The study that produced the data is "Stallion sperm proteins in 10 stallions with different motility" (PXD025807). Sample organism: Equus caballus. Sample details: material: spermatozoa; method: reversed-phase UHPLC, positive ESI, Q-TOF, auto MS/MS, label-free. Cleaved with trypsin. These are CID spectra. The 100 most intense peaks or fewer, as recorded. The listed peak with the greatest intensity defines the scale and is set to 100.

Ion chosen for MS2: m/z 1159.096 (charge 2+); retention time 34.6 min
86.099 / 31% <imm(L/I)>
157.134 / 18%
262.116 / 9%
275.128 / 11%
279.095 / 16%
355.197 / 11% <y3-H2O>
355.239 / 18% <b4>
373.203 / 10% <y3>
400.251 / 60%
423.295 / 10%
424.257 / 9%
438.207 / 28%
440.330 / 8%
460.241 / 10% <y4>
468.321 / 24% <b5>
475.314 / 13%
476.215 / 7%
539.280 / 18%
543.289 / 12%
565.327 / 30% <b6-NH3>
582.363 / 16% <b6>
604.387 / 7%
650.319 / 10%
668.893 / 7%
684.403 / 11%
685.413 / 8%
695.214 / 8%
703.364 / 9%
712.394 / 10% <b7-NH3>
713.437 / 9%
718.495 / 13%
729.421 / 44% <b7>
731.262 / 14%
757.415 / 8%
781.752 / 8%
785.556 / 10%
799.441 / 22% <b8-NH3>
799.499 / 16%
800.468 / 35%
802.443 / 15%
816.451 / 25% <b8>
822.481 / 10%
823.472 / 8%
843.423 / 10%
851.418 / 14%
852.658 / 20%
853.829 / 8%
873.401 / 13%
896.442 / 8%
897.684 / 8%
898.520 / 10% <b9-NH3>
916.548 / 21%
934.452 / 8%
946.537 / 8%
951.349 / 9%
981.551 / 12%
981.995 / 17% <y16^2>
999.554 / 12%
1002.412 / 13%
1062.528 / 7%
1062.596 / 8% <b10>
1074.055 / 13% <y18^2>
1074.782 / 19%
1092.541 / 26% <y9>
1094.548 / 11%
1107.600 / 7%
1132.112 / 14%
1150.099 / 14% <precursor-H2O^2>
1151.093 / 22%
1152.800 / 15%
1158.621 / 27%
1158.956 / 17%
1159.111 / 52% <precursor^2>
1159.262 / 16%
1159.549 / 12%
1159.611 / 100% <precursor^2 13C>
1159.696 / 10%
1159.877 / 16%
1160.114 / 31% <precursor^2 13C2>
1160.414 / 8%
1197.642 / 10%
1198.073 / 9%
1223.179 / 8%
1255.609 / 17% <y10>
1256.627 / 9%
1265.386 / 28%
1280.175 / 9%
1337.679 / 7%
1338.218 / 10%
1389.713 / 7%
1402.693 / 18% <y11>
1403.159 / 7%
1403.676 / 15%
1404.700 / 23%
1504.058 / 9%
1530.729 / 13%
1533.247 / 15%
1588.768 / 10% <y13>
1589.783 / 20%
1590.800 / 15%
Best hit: LGLALNFSVFYYEILNSPEK
Chance of being right: 0.90
Mods: none | Molecular formula: C111H165N23O31 | Calculated mass: 2316.2042 Da | Intensity explained: 36% | Bonds covered: 11 of 19